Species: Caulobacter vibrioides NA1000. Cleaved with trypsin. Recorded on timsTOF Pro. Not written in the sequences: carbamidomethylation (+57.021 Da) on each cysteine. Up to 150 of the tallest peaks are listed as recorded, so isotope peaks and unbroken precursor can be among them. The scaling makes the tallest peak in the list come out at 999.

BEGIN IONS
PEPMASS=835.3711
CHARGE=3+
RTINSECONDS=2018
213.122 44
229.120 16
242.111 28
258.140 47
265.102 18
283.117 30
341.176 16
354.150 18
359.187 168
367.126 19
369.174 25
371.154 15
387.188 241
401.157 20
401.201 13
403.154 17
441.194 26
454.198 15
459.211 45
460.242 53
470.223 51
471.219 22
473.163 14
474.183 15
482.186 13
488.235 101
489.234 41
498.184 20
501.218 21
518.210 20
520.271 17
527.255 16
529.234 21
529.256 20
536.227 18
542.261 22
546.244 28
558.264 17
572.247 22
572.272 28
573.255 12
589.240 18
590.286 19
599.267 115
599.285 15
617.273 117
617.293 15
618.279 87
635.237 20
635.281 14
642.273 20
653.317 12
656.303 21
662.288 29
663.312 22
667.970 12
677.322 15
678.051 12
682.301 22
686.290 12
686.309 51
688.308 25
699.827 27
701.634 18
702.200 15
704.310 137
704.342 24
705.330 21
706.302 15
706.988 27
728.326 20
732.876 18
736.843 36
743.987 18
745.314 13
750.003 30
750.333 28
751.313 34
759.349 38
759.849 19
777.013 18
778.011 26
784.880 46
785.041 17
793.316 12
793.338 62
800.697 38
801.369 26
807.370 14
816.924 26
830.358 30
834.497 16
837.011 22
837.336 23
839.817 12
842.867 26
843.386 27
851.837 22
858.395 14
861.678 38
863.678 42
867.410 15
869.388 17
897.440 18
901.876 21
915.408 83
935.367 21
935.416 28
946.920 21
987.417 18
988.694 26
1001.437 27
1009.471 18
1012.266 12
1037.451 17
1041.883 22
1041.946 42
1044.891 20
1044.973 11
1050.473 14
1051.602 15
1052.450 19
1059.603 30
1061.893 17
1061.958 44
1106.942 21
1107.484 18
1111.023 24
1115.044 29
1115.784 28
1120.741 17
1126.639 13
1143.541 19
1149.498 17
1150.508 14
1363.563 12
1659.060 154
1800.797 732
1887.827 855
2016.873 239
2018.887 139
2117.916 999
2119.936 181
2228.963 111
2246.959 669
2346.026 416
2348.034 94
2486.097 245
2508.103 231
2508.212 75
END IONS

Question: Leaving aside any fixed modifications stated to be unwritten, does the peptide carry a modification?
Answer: No, none to report.

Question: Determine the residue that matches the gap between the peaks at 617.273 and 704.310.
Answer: Observed 87.037, residue mass 87.032, matched to serine (S).

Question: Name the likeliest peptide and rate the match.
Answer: SAVETESPGERPDQLDMGEWDR, 99%

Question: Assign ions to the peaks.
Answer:
* 662.288 = y5
* 793.338 = y6
* 1149.498 = y9
* 759.349 = y12^2
* 1800.797 = y15
* 1887.827 = y16
* 2016.873 = y17
* 2117.916 = y18
* 2246.959 = y19
* 2346.026 = y20
* 258.140 = b3
* 387.188 = b4
* 488.235 = b5
* 617.273 = b6
* 704.310 = b7
* 801.369 = b8
* 858.395 = b9
* 987.417 = b10
* 1143.541 = b11
* 572.272 = b11^2
* 935.416 = y16-18^2
* 2228.963 = y19-18
* 369.174 = b4-18
* 470.223 = b5-18
* 599.267 = b6-18
* 686.290 = b7-18
* 460.242 = a5
* 229.120 = int VE
* 371.154 = int ESPG
* 401.201 = int AVET
* 459.211 = int VETE
* 489.234 = b5 M+1
* 618.279 = b6 M+1
* 759.849 = y12^2 M+1
* 1150.508 = y9 M+1

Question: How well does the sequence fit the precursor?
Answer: Calculated m/z 835.3713 implies an error of -0.3 ppm.